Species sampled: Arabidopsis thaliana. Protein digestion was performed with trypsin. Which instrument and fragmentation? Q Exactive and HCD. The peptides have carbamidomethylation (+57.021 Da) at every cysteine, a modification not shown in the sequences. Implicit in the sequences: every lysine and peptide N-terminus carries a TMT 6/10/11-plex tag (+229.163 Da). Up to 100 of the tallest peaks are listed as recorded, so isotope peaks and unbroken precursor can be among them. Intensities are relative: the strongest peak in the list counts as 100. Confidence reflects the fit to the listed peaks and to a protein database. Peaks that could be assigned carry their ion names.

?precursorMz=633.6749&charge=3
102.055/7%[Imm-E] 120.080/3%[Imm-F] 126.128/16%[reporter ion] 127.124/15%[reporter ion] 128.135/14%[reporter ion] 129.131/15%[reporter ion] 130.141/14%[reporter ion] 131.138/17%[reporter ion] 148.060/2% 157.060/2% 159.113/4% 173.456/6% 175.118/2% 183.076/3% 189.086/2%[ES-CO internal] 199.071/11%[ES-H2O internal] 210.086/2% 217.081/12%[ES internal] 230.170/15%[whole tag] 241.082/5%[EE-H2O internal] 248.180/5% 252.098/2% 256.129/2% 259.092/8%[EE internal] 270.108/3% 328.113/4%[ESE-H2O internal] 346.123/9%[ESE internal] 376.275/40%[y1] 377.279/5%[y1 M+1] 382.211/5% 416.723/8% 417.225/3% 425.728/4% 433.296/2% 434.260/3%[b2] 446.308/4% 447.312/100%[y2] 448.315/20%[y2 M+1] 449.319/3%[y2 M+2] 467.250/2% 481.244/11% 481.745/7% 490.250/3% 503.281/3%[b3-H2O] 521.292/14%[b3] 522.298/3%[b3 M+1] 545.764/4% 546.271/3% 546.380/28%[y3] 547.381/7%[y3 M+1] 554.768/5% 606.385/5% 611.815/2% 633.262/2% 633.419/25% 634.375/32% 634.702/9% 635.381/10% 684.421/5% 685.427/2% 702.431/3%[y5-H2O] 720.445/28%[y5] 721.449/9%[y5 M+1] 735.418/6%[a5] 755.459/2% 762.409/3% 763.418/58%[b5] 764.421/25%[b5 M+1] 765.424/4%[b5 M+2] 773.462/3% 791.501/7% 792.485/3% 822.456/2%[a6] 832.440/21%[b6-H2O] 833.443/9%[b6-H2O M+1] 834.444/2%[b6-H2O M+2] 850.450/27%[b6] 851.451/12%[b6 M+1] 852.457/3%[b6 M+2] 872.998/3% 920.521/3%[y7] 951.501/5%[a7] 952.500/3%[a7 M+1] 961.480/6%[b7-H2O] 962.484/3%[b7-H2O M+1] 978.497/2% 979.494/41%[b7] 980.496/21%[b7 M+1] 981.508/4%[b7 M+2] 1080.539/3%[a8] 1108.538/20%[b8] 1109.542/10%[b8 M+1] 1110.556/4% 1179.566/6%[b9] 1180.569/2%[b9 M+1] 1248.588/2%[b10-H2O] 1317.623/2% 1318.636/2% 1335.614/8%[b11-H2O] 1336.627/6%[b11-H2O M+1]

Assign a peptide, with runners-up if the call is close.
- FGSLESEEASSVAK (0.99)

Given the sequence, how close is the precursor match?
theoretical_mz=633.6752; error=-0.5 ppm.

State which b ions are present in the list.
b2, b3, b5, b6, b7, b8 and b9.